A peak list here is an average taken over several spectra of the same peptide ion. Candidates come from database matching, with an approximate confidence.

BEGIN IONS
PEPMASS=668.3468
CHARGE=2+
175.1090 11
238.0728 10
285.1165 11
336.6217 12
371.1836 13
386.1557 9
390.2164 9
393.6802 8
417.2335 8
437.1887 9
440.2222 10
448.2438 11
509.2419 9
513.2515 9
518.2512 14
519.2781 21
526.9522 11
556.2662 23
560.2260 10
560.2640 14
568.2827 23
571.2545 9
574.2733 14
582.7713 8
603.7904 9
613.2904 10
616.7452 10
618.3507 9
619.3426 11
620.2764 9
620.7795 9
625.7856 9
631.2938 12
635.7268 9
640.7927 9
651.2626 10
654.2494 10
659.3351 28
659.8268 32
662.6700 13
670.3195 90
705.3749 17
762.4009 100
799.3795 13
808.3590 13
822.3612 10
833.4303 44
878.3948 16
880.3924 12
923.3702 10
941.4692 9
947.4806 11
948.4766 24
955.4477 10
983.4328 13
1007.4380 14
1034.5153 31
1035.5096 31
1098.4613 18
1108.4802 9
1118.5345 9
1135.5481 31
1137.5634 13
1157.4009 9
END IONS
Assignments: y4 448.2438 | y5 519.2781 | y6 618.3507 | y7 705.3749 | y8 762.4009 | y9 833.4303 | y10 947.4806 | y11 1034.5153 | y12 1135.5481 | y12 2+ 568.2827 | b6 574.2733 | b7 631.2938 | y11-NH3 2+ 509.2419 | y12-NH3 1118.5345 | b4-H2O 371.1836 | b6-H2O 556.2662 | b7-H2O 613.2904 | b9-H2O 799.3795 | p-H2O 2+ 659.3351 | p-NH3 2+ 659.8268 | y11 M+1 1035.5096
Sequence: TVTSNAGSVASSVR (prob. 99%)
Formula: C53H94N18O22 | Bond coverage: 9 of 13

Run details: Sample from Zea mays. For these spectra the fragmentation method was CID.